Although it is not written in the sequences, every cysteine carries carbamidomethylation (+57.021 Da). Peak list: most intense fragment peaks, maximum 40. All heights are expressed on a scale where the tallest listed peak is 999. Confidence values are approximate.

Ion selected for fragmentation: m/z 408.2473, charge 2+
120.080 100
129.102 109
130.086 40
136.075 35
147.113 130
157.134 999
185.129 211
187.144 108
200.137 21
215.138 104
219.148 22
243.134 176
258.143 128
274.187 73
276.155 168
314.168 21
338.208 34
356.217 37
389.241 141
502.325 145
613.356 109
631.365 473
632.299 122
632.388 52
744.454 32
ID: ALELLEK - weak, 50%; or AIELLEK - weak, 50%
Fragment ions, taking the likeliest candidate:
y1-H2O	129.102
y1-NH3	130.086
y1	147.113
a2	157.134
b2	185.129
internal LE-CO	215.138
internal LE	243.134
y2-H2O	258.143
y2	276.155
b3	314.168
internal LEL-H2O	338.208
internal LEL	356.217
y3	389.241
y4	502.325
y5-H2O	613.356
y5	631.365
y6	744.454

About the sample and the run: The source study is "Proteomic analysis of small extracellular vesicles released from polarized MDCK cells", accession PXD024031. Sample: Canis lupus familiaris. Conditions of this sample: strain: MDCK; material: small extracellular vesicles (100,000 g pellet) from conditioned medium; medium: culture medium without fetal bovine serum. The protease used was trypsin. Which instrument? Q Exactive.